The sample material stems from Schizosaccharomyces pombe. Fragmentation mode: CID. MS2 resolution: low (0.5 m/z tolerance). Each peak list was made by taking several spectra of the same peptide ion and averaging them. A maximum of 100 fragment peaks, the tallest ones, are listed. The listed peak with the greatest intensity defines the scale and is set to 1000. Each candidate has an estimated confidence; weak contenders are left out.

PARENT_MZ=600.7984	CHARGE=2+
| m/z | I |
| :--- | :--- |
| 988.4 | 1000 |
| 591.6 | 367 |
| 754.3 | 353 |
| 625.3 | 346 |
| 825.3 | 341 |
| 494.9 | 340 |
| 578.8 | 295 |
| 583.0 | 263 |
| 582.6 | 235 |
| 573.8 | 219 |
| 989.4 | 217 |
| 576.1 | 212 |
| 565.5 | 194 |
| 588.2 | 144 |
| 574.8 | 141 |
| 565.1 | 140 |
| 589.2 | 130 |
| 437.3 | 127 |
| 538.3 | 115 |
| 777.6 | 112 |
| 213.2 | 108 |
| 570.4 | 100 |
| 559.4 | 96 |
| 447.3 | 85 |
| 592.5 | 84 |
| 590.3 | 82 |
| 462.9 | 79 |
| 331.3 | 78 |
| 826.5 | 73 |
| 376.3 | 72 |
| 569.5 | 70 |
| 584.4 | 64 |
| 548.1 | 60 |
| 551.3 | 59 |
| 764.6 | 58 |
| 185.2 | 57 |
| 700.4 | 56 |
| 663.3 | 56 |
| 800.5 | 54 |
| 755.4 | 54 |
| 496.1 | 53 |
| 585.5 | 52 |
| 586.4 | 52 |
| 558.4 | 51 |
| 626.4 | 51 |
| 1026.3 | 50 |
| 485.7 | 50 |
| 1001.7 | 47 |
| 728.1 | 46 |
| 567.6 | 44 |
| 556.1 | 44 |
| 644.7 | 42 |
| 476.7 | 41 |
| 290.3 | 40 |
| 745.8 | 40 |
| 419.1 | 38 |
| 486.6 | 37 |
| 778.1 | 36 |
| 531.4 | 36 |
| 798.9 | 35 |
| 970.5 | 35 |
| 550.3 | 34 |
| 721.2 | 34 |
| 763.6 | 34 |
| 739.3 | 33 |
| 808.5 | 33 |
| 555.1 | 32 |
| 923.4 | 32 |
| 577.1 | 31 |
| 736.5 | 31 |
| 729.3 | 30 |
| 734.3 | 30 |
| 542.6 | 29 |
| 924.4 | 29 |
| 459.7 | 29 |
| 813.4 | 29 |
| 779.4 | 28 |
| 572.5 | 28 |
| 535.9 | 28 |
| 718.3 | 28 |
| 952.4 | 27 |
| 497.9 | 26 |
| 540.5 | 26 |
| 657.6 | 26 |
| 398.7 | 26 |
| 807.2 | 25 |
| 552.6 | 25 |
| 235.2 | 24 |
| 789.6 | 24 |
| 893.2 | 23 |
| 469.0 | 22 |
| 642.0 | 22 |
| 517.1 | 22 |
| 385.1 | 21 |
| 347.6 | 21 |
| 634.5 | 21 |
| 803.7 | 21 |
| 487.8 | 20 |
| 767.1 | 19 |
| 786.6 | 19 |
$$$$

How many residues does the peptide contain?
Residue count: 10.

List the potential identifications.
VLYAESTFDR
How sure: 0.99

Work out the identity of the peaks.
y8 988.4, prec-H2O 2+ 591.6, y6 754.3, y5 625.3, y7 825.3, y8 2+ 494.9, y8 M+1 989.4, y3 437.3, y4 538.3, b2 213.2, b4 447.3, b3 376.3, a2 185.2, b6 663.3, y6 M+1 755.4, y5 M+1 626.4, y2 290.3, y8-H2O 970.5

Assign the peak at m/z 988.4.
Identity of m/z 988.4: y8 - the last 8 residues (YAESTFDR), charge 1+.

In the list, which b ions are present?
b2, b3, b4 and b6.